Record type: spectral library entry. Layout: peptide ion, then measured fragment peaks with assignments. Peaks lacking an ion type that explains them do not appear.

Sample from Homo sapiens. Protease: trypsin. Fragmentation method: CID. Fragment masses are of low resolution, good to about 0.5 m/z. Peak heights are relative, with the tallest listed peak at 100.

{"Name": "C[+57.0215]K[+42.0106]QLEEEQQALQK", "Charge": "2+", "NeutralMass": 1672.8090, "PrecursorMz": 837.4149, "ms2": {"331.31": [13, "b2+"],"388.35": [13, "y3+"],"459.36": [41, "y4+ or b3+"],"570.41": [9, "y5-NH3+"],"572.35": [14, "b4+"],"587.45": [13, "y5+"],"701.31": [23, "b5+"],"715.69": [11, "y6+"],"829.35": [100, "parent-NH3++"],"973.73": [23, "y8+"],"1102.72": [19, "y9+"],"1215.71": [18, "y10+ or b9+"]}}
Confidence: 0.90